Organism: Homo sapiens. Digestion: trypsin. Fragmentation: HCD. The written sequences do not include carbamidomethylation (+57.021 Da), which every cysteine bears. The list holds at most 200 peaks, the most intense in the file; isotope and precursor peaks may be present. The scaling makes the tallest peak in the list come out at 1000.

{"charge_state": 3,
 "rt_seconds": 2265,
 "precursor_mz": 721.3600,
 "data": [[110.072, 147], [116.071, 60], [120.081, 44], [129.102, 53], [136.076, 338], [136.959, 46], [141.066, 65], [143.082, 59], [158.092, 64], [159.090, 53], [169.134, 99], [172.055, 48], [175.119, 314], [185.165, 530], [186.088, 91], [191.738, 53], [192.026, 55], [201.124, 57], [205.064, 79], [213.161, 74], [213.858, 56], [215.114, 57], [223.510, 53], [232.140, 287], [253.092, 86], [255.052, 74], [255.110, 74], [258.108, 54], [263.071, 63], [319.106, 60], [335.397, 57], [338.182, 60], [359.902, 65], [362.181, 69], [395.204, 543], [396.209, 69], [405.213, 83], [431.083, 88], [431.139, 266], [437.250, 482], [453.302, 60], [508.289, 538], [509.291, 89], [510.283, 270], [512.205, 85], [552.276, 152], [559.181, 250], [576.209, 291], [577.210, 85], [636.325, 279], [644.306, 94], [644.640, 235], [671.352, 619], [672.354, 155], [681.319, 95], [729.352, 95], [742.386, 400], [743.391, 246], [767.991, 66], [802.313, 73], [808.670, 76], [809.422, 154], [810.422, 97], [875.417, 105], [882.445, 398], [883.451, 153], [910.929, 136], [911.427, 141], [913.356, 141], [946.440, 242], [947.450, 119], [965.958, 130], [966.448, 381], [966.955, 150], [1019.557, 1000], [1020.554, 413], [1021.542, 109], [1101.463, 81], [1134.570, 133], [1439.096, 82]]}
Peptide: LVQAEYWHDPIKEDVYR via the M+1 peak, probable, 85%
Formula: C100H145N25O29
Theoretical neutral mass: 2160.0640 Da
Organism: Homo sapiens
Stretches of unproven order: L1-V2, E5-Y6, P10-I11
Fragment matches: 110.072 Imm-H, 136.076 Imm-Y, 158.092 y1-17, 159.090 Imm-W, 175.119 y1, 185.165 a2, 213.161 b2, 253.092 internal-HD, 338.182 y2, 405.213 y6^2, 437.250 y3, 510.283 y8^2, 552.276 y4, 636.325 y10^2, 681.319 y5, 729.352 y11^2, 809.422 y6, 810.422 y6 iso1, 875.417 y13^2, 910.929 y14^2, 911.427 y14^2 iso1, 965.958 y15-18^2, 966.448 y15-17^2, 966.955 y15-17^2 iso1, 1019.557 y8, 1020.554 y8 iso1, 1134.570 y9